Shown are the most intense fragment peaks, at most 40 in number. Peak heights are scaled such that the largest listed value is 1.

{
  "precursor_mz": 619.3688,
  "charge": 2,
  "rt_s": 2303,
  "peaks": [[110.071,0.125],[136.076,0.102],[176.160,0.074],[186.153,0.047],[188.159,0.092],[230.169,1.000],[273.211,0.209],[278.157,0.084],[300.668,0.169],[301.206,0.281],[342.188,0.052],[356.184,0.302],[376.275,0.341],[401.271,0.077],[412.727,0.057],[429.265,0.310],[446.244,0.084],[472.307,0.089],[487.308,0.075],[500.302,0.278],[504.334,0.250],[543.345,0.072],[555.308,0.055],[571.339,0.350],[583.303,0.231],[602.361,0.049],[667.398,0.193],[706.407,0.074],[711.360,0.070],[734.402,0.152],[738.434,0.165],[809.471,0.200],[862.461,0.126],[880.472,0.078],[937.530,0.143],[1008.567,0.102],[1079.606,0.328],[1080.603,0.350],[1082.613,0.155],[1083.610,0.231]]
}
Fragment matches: y1 +K[+229.1629] (376.28), y2 +Q (504.33), y3 +Y (667.40), y4 +A (738.43), y5 +A (809.47), y6 +Q (937.53), b1 +[+229.1629]-A (301.21), b2 +Q (429.27), b3 +A (500.30), b4 +A (571.34), b5 +Y (734.40), b6 +Q (862.46), y2-NH3 (487.31), a1 (273.21), a2 (401.27), a3 (472.31), a4 (543.35), a5 (706.41), imm(Y) (136.08), cleaved tag (230.17)
Call: [+229.1629]-AQAAYQK[+229.1629] (confident)
Theoretical neutral mass: 1236.7232 Da | Organism: Drosophila melanogaster

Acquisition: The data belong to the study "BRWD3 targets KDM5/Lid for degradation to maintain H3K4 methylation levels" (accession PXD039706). Sample from Drosophila melanogaster. The proteins underwent trypsin digestion. Measured on Orbitrap Fusion (HCD).